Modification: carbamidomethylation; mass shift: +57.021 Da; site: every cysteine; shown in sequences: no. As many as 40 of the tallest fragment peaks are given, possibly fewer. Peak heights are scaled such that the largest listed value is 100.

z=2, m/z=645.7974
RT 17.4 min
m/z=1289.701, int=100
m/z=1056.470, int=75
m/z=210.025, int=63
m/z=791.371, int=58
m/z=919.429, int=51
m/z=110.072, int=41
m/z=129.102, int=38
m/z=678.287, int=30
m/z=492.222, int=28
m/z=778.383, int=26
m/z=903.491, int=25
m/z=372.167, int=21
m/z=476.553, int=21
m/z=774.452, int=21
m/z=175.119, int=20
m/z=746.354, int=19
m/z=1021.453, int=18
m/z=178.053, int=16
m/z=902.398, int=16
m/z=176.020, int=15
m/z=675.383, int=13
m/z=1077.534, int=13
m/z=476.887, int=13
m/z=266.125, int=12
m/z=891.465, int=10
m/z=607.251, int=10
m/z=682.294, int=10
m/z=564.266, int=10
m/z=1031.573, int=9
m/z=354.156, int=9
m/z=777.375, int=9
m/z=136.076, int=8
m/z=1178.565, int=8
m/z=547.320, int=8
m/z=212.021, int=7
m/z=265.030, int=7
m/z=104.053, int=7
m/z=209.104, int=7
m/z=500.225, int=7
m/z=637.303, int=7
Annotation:
- 104.053: imm(M)
- 110.072: imm(H)
- 136.076: imm(Y)
- 175.119: y1
- 209.104: internal-AH
- 266.125: internal-HQ
- 354.156: b3-H2O
- 372.167: b3
- 492.222: y4
- 500.225: b4
- 564.266: y10^2
- 607.251: y5
- 678.287: y6
- 791.371: y7
- 902.398: y8-NH3
- 919.429: y8
Possible sequences:
  YAHQLADMGER 0.99
Modifications: none | Formula: C54H83N17O18S | Mass error: -1.6 ppm | Explained intensity: 38% | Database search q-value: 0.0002 | Source protein: Universal stress domain containing protein (ACA1_072150, L8HFV6) | Location: 47-57 | Organism: Acanthamoeba castellanii | Residues the ladder does not order: A2-H3, M8-E10

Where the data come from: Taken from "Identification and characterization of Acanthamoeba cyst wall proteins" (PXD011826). The sample analysed here came from Acanthamoeba castellanii str. Neff. Sample details: strain: Neff; material: purified mature cyst walls. The protein sample was treated with trypsin for digestion.